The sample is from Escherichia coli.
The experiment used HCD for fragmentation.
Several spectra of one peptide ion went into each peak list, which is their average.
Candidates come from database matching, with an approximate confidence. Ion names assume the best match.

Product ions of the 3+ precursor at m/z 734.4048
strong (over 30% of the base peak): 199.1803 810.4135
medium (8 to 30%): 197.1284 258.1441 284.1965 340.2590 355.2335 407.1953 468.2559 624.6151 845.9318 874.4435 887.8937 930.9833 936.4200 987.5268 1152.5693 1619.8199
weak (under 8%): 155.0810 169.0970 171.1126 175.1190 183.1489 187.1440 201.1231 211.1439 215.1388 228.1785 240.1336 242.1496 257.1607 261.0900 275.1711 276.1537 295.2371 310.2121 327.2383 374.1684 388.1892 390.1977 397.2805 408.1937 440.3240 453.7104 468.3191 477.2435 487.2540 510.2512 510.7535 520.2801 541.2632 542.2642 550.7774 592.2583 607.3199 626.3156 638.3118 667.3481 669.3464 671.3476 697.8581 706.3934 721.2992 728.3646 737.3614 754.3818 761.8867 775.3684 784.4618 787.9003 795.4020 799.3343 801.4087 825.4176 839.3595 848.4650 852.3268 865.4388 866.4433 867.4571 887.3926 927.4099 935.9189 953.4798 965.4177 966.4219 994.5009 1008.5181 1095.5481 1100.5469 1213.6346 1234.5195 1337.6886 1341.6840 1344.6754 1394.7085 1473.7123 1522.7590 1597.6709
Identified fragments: y2 at 276.1537, y3 at 407.1953, y4 at 520.2801, y5 at 667.3481, y6 at 795.4020, y7 at 866.4433, y8 at 994.5009, y9 at 1095.5481, y10 at 1152.5693, b3 at 340.2590, y2-H2O at 258.1441, a2 at 199.1803, int LGA at 242.1496, int LLG at 284.1965, int LLGA at 355.2335, int IME at 374.1684, int ILLG at 397.2805, y3+i at 408.1937, y7+i at 867.4571
Rank 1: IILLGAPGAGK[+58.0055]GTQAQFIMEK (high)
Modified residues: carboxymethylation on K11
Molecular formula: C99H165N25O29S
Theoretical neutral mass: 2200.1926 Da
Intensity explained: 30%
Cleavages seen: 10 of 20
Protein: Adenylate kinase (adk, P69441)
Protein's organism: Escherichia coli
Order not fixed by the main ion series: L4-K11, E20-K21